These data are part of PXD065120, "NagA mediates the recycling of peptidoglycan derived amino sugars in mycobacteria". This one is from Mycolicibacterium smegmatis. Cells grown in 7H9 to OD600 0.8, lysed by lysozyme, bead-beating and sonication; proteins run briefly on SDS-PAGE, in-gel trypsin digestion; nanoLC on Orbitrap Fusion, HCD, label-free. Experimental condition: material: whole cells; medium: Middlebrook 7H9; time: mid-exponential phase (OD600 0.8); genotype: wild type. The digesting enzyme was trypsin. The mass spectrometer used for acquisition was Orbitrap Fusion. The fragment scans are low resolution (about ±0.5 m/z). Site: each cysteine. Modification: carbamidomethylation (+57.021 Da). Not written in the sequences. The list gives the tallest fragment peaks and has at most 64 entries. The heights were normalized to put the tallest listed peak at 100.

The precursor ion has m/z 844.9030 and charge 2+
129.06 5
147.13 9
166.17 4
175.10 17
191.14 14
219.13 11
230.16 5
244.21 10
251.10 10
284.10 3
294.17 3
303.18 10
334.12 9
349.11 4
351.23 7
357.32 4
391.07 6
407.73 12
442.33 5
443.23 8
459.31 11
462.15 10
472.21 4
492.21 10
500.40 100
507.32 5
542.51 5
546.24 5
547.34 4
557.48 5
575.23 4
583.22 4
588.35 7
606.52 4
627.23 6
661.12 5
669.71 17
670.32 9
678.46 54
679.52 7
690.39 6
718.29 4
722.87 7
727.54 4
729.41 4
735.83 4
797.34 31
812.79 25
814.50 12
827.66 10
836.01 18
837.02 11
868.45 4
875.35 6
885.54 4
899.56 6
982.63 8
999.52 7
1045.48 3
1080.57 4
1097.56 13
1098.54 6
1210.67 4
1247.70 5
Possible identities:
1) AFDQIDNAPEERQR [0.99]
Mods: none | Elemental formula: C70H109N23O26 | Mass error: +0.0 ppm | Bond coverage: 11 of 13 | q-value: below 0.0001 | Species: Mycolicibacterium smegmatis
Assignments:
  175.10 y1
  191.14 a2
  219.13 b2
  303.18 y2
  334.12 b3
  442.33 y3-NH3
  443.23 y7^2
  459.31 y3
  462.15 b4
  500.40 y8^2
  575.23 b5
  588.35 y4
  678.46 y11^2
  690.39 b6
  735.83 y12^2
  797.34 y6-NH3
  814.50 y6
  836.01 p-H2O^2
  868.45 y7-NH3
  875.35 b8
  885.54 y7
  999.52 y8
  1097.56 y9-NH3
  1098.54 y9-NH3 iso1
  1210.67 y10-NH3